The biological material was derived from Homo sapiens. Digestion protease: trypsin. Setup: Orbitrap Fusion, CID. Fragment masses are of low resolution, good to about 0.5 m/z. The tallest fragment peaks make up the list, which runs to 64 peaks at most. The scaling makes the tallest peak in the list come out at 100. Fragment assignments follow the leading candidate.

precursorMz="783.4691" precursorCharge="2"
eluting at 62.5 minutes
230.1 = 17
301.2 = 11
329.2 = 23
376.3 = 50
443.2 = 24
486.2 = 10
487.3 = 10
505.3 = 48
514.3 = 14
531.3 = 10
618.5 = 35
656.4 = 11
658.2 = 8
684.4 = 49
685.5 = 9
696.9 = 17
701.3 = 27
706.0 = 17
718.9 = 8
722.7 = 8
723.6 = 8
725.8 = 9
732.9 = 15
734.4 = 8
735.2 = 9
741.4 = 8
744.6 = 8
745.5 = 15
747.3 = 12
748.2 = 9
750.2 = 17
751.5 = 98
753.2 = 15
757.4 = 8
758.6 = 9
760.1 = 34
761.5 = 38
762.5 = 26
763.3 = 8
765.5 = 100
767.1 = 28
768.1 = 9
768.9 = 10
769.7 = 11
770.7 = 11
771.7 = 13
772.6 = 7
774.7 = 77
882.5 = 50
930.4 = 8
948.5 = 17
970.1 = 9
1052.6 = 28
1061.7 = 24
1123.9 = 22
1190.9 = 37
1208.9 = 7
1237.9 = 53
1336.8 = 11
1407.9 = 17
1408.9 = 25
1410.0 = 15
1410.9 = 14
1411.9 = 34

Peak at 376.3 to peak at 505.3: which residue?
Measured gap 129.0 versus residue mass 129.0: a match to glutamate (E).

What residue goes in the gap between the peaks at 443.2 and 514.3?
The distance between the peaks is 71.1, which fits the residue mass of alanine (A), 71.0.

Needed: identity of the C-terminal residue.
It is lysine (K).

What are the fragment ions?
774.7 → prec-H2O(2+)
1237.9 → y8
882.5 → y5
376.3 → y1
684.4 → b4
505.3 → y2
618.5 → y3
1052.6 → y6
443.2 → b2
1061.7 → b7
329.2 → b1
948.5 → b6
514.3 → b3
301.2 → a1
656.4 → a4
486.2 → a3
685.5 → b4 iso1
757.4 → a5
930.4 → b6-H2O

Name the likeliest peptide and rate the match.
[TMT6plex]-VNAK[Acetyl]TYIEK[TMT6plex]
Confidence: 0.99
Not ruled out: none